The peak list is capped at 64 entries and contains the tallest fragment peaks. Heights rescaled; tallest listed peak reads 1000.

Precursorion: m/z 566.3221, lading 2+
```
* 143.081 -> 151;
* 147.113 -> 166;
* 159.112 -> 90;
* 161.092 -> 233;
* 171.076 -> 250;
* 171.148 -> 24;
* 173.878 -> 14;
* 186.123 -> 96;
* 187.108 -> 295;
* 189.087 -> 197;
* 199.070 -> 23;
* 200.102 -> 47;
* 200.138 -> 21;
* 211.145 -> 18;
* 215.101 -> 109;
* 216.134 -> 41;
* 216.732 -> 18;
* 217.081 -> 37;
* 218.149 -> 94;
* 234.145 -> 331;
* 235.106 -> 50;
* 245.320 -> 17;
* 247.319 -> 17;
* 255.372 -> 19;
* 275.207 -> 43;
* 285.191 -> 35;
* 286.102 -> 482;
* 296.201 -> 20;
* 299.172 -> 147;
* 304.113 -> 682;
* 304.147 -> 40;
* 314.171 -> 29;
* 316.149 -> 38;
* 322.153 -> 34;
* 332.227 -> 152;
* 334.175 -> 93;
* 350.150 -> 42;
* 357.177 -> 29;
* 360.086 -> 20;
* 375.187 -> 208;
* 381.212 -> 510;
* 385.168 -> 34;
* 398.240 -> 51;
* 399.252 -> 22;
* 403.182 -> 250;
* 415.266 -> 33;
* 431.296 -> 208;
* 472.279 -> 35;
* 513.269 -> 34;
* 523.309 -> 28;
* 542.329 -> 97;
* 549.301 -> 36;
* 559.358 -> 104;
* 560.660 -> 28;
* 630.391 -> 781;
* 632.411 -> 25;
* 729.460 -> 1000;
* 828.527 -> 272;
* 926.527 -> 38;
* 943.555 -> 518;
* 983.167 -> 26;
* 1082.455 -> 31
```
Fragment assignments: y1 (147.113); y2 (275.207); y3 (332.227); y4 (431.296); y5 (559.358); y6 (630.391); y7 (729.460); y8 (828.527); y9 (943.555); y9++ (472.279); b2 (189.087); b3 (304.113); b4 (403.182); y5-NH3 (542.329); y9-NH3 (926.527); b2-H2O (171.076); b3-H2O (286.102); b4-H2O (385.168); a2 (161.092); a4 (375.187); int GK (186.123); int DV-CO (187.108); int TD-H2O (199.070); int AQ (200.102); int DV (215.101); int TD (217.081); int VGK (285.191); int VAQ (299.172); int DVV (314.171); int TDV (316.149); int VVAQ (398.240)
Match: STDVVAQVGKK (99%)
Molecular formula: C48H86N14O17 | Calculated mass: 1130.6295 Da | Error: +0.1 ppm | Precursor neutral mass: 1130.630 Da | Order taken from the database: S1-T2

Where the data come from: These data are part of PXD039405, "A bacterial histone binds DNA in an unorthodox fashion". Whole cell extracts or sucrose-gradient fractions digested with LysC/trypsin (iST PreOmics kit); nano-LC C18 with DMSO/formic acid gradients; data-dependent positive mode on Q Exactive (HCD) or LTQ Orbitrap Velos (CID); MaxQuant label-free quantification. Experimental condition: organism: Bdellovibrio bacteriovorus; material: cells; extract: whole cell extract; method: Q Exactive, HCD, 120 min gradient. The proteins had been digested by trypsin. Fragmentation | HCD.